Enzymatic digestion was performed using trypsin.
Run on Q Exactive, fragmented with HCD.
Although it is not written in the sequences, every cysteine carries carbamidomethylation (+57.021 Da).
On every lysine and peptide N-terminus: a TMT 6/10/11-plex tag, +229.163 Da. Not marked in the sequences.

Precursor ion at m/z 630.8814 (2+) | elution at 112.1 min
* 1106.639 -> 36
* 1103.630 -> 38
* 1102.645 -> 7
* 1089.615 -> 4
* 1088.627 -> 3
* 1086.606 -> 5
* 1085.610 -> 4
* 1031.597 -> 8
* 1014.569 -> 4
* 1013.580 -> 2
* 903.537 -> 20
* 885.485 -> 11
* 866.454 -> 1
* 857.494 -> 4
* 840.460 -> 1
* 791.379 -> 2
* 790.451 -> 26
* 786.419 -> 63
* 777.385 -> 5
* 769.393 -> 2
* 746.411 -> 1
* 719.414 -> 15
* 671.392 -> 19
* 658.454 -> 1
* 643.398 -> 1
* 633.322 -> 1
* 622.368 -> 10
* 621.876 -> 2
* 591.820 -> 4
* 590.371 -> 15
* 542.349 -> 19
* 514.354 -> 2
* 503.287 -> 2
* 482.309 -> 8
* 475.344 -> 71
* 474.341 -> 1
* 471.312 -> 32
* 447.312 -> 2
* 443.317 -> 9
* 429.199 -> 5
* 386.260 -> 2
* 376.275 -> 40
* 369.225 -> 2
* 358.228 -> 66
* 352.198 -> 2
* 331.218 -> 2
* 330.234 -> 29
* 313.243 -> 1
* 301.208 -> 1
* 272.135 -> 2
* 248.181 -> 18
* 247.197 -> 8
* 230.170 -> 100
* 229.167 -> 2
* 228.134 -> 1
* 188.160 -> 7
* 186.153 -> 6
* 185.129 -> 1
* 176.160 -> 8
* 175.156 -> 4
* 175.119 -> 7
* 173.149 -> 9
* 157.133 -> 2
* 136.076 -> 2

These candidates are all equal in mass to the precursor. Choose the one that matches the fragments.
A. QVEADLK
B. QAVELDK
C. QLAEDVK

Answer: C (QLAEDVK). For the b and y ions, the match counts are 4 for A, 4 for B and 12 for C.

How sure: 99%
Matched peaks: 157.133 is int. LA-CO | 185.129 is int. LA | 230.170 is tag ion | 330.234 is a1 | 358.228 is b1 | 376.275 is y1 | 429.199 is int. LAED | 443.317 is a2 | 471.312 is b2 | 475.344 is y2 | 514.354 is a3 | 542.349 is b3 | 590.371 is y3 | 621.876 is prec-H2O^2 | 622.368 is prec-NH3^2 | 643.398 is a4 | 671.392 is b4 | 719.414 is y4 | 769.393 is b5-NH3 | 786.419 is b5 | 790.451 is y5 | 857.494 is a6 | 885.485 is b6 | 903.537 is y6